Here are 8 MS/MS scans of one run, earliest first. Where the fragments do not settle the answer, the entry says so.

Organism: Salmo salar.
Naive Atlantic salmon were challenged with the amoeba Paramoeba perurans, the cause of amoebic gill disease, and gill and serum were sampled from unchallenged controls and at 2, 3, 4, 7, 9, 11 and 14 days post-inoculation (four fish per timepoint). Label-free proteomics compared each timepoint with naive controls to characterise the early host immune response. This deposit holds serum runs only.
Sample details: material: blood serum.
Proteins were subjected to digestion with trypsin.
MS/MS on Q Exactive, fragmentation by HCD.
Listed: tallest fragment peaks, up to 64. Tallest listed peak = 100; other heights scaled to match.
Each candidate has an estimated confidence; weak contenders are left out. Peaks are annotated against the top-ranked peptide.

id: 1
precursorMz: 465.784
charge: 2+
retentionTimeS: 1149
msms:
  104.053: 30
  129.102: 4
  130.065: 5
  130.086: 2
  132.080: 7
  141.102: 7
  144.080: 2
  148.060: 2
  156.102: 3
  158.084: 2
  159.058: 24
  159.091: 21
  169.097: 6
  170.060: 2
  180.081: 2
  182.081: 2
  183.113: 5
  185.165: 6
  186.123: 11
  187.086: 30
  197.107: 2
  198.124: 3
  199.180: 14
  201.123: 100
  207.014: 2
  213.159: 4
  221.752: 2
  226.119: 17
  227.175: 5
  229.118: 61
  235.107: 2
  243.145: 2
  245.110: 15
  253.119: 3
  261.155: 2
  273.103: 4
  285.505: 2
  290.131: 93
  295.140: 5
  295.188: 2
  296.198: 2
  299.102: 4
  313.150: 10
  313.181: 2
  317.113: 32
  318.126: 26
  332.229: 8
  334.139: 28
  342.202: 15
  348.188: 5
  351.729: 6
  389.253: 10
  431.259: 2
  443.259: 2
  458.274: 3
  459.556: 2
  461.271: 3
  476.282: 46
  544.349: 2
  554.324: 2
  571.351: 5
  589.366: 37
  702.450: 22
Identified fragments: 332.229 y2, 389.253 y3, 476.282 y4, 589.366 y5, 295.188 y5^2, 702.450 y6, 351.729 y6^2, 229.118 b2, 342.202 b3, 129.102 y1-H2O, 130.086 y1-NH3, 458.274 y4-H2O, 571.351 y5-H2O, 201.123 a2, 199.180 LL-CO internal, 227.175 LL internal, 243.145 GK(cam) internal, 443.259 LSGK(cam) internal
Likeliest peptide: DLLLSGK(cam)K
Conf.: leaning, 75%
Close rivals: n/a

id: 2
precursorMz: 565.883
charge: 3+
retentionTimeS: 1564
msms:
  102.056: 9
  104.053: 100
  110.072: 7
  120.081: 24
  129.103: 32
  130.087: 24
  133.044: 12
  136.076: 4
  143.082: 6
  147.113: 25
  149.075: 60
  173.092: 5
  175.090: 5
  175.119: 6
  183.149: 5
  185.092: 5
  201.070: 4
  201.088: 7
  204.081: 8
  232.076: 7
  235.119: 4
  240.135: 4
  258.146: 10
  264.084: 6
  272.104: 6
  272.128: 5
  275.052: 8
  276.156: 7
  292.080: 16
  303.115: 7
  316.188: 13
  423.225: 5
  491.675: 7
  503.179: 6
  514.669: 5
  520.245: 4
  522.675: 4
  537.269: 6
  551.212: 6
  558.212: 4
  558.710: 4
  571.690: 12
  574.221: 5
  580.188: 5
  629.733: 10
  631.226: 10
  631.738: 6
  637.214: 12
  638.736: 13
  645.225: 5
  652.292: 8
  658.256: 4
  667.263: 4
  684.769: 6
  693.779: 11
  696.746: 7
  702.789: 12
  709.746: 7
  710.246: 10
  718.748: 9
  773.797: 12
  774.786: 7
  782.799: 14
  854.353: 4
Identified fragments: 147.113 y1, 276.156 y2, 423.225 y3, 537.269 y4, 652.292 y5, 854.353 y7, 631.738 y11^2, 667.263 y12^2, 702.789 y13^2, 782.799 y14^2, 292.080 b2, 129.103 y1-H2O, 130.087 y1-NH3, 258.146 y2-H2O, 520.245 y4-NH3, 658.256 y12-H2O^2, 693.779 y13-H2O^2, 773.797 y14-H2O^2, 264.084 a2, 143.082 AA internal, 204.081 C(cam)A-CO internal, 232.076 C(cam)A internal, 303.115 C(cam)AA internal, 102.056 immonium E, 104.053 immonium M, 120.081 immonium F, 133.044 immonium C(cam)
Likeliest peptide: MC(cam)AAEAAVSDDNFEK, carrying a calcium ion in place of two protons (+37.947 Da) at an undetermined site
Conf.: fairly confident, 90%
Close rivals: n/a

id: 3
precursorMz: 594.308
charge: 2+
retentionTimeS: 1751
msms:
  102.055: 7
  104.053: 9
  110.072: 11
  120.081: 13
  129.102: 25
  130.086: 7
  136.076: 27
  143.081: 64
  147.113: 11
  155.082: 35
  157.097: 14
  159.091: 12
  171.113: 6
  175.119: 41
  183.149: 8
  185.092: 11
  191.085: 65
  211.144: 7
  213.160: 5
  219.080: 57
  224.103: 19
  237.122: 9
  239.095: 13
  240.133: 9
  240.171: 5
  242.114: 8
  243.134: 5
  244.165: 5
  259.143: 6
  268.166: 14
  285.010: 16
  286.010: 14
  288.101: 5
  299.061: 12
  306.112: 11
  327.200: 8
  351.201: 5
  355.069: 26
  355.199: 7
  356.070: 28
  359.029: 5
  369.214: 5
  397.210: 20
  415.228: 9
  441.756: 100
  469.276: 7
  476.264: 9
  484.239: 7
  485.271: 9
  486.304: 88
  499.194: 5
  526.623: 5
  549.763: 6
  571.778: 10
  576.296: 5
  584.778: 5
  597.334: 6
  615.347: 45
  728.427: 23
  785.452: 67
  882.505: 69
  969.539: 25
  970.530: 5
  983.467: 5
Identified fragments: 175.119 y1, 486.304 y4, 615.347 y5, 728.427 y6, 785.452 y7, 882.505 y8, 441.756 y8^2, 969.539 y9, 485.271 y9^2, 219.080 b2, 306.112 b3, 259.143 y2-NH3, 469.276 y4-NH3, 597.334 y5-H2O, 476.264 y9-H2O^2, 288.101 b3-H2O, 191.085 a2, 155.082 PG internal, 157.097 SP-CO internal, 171.113 GL internal, 183.149 PL-CO internal, 185.092 SP internal, 211.144 PL internal, 224.103 SPG-H2O internal, 242.114 SPG internal, 243.134 LE internal, 268.166 PGL internal, 355.199 SPGL internal, 397.210 PGLE internal, 102.055 immonium E, 104.053 immonium M
Likeliest peptide: SMSPGLEPLTR
Conf.: confident, 99%
Close rivals: n/a

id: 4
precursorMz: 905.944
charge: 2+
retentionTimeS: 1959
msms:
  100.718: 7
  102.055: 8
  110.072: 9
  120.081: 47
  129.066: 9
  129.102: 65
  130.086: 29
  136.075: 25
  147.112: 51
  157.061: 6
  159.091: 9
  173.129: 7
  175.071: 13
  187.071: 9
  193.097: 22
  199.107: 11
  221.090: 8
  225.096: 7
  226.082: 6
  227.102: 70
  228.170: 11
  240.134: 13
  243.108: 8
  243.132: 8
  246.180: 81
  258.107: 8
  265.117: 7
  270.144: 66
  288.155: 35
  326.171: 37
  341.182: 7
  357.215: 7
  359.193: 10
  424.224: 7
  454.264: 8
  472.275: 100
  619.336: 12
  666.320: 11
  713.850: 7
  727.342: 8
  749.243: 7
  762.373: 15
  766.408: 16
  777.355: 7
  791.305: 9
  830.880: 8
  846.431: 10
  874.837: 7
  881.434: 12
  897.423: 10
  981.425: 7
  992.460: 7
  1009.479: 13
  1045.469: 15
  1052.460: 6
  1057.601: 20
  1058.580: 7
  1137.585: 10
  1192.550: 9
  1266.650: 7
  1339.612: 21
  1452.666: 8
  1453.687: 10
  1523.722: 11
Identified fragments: 147.112 y1, 246.180 y2, 472.275 y4, 619.336 y5, 766.408 y6, 881.434 y7, 1009.479 y8, 1137.585 y9, 1266.650 y10, 1523.722 y13, 762.373 y13^2, 175.071 b2, 288.155 b3, 359.193 b4, 1045.469 b10, 1192.550 b11, 1339.612 b12, 129.102 y1-H2O, 130.086 y1-NH3, 228.170 y2-H2O, 357.215 y3-H2O, 454.264 y4-H2O, 992.460 y8-NH3, 157.061 b2-H2O, 270.144 b3-H2O, 341.182 b4-H2O, 897.423 parent-NH3^2, 129.066 AG internal, 187.071 GE internal, 199.107 PE-CO internal, 227.102 PE internal, 258.107 AGE internal, 326.171 PEV internal, 102.055 immonium E, 120.081 immonium F
Likeliest peptide: SSLAGEQ(deam)KQDFFPEVK
Conf.: confident, 98%
Close rivals: n/a

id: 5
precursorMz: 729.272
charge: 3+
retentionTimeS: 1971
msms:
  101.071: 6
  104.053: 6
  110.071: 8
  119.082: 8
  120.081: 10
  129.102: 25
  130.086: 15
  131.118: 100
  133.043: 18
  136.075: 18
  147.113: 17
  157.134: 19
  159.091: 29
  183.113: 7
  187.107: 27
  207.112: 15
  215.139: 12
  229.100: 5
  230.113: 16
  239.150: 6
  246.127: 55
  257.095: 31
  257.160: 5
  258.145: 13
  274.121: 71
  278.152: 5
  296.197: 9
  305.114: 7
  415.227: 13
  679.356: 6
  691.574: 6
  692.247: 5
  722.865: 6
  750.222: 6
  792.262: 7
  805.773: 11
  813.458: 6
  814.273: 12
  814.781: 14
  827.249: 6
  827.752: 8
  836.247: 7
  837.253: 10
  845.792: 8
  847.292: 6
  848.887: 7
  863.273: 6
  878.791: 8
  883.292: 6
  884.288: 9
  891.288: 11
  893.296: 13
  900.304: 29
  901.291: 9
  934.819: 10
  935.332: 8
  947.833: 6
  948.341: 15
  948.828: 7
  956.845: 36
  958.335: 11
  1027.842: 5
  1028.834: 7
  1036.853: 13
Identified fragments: 147.113 y1, 814.273 y13^2, 900.304 y15^2, 956.845 y16^2, 1036.853 y17^2, 691.574 y17^3, 274.121 b2, 129.102 y1-H2O, 130.086 y1-NH3, 257.160 y2-H2O, 258.145 y2-NH3, 805.773 y13-NH3^2, 863.273 y14-NH3^2, 947.833 y16-H2O^2, 246.127 a2, 101.071 immonium Q, 104.053 immonium M, 133.043 immonium C(cam), 814.781 y13^2 13C
Likeliest peptide: LC(cam)LGDVC(cam)TC(cam)AEESC(cam)SMQK with a calcium ion in place of two protons (+37.947 Da) (unlocalised)
Conf.: tentative, 40%
Close rivals: n/a

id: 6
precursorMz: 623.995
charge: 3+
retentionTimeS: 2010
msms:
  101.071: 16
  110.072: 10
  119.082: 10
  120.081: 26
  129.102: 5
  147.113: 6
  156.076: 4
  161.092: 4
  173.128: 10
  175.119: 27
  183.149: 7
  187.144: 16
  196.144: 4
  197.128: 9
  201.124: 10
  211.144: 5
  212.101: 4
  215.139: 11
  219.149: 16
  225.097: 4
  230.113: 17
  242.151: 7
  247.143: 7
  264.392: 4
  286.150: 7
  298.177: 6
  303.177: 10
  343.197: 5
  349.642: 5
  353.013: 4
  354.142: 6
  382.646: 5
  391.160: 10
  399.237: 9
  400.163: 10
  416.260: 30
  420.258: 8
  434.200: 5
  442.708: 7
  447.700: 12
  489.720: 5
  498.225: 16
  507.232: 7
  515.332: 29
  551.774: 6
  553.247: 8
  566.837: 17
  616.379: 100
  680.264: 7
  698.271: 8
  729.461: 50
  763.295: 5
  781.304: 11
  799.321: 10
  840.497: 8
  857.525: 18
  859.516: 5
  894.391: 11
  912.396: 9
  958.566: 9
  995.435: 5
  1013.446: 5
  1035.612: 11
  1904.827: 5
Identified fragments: 175.119 y1, 303.177 y2, 416.260 y3, 515.332 y4, 616.379 y5, 729.461 y6, 857.525 y7, 958.566 y8, 354.142 b3, 698.271 b6, 349.642 b6^2, 799.321 b7, 400.163 b7^2, 912.396 b8, 1013.446 b9, 507.232 b9^2, 286.150 y2-NH3, 399.237 y3-NH3, 840.497 y7-NH3, 420.258 y7-H2O^2, 680.264 b6-H2O, 781.304 b7-H2O, 391.160 b7-H2O^2, 894.391 b8-H2O, 447.700 b8-H2O^2, 995.435 b9-H2O, 498.225 b9-H2O^2, 173.128 TV-CO internal, 187.144 TL-CO internal, 197.128 TL-H2O internal, 201.124 TV internal, 212.101 TQ-H2O internal, 215.139 TL internal, 225.097 HS internal, 230.113 TQ internal, 242.151 QI internal, 343.197 LTQ internal, 101.071 immonium Q, 110.072 immonium H
Likeliest peptide: TN(deam)HSQETLTQITVLQR
Conf.: fairly confident, 90%
Close rivals: n/a

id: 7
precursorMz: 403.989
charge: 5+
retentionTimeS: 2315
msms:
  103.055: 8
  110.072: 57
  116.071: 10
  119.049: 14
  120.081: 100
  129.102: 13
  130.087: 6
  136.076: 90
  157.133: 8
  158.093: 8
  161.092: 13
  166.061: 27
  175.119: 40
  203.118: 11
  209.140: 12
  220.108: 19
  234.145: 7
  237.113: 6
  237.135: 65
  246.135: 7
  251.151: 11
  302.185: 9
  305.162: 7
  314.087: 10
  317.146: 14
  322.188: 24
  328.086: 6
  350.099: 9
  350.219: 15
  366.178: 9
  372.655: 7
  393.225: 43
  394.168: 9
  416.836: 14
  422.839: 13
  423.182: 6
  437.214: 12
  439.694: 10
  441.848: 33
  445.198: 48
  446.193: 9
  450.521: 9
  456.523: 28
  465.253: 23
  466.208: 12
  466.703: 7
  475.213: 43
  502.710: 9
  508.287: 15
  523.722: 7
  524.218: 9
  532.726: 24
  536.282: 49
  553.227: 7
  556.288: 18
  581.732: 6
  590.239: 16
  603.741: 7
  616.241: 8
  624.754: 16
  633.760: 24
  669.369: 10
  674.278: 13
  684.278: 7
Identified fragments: 175.119 y1, 322.188 y2, 393.225 y3, 556.288 y4, 669.369 y5, 532.726 y9^2, 590.239 y10^2, 633.760 y11^2, 684.278 y12^2, 237.135 b2, 350.219 b3, 536.282 b5, 553.227 b10^2, 674.278 b13^2, 158.093 y1-NH3, 305.162 y2-NH3, 523.722 y9-H2O^2, 524.218 y9-NH3^2, 581.732 y10-NH3^2, 624.754 y11-H2O^2, 209.140 a2, 508.287 a5, 251.151 HL internal, 366.178 HLD internal, 437.214 HLDA internal, 110.072 immonium H, 120.081 immonium F, 136.076 immonium Y
Likeliest peptide: VHLDAITSDDAGNIYAFR plus a calcium ion in place of two protons (+37.947 Da), site not determined
Conf.: fairly confident, 90%
Close rivals: n/a

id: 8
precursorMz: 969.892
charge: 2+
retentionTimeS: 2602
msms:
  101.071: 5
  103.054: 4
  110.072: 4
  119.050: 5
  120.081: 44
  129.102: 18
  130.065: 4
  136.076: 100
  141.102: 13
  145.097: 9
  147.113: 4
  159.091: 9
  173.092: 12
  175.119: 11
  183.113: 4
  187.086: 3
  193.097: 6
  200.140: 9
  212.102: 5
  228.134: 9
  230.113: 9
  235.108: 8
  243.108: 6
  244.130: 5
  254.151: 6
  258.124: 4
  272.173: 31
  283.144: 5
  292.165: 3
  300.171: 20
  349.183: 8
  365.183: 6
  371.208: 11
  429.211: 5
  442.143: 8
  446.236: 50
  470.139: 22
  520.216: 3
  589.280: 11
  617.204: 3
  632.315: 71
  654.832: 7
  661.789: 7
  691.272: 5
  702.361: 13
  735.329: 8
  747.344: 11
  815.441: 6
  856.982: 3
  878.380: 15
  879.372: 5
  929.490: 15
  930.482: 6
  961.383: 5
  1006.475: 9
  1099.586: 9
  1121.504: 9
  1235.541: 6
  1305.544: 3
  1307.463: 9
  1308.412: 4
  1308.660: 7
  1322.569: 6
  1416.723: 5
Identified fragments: 175.119 y1, 349.183 y3, 446.236 y4, 632.315 y5, 747.344 y6, 878.380 y7, 1006.475 y8, 1121.504 y9, 1235.541 y10, 1322.569 y11, 661.789 y11^2, 735.329 y12^2, 470.139 b3, 617.204 b4, 1307.463 b10, 429.211 y4-NH3, 1305.544 y11-NH3, 442.143 a3, 961.383 parent-NH3^2, 235.108 FS internal, 244.130 DK internal, 120.081 immonium F, 136.076 immonium Y, 159.091 immonium W
Likeliest peptide: C(pyrocam)YYFSNDKMDWPSSR
Conf.: leaning, 70%
Close rivals: n/a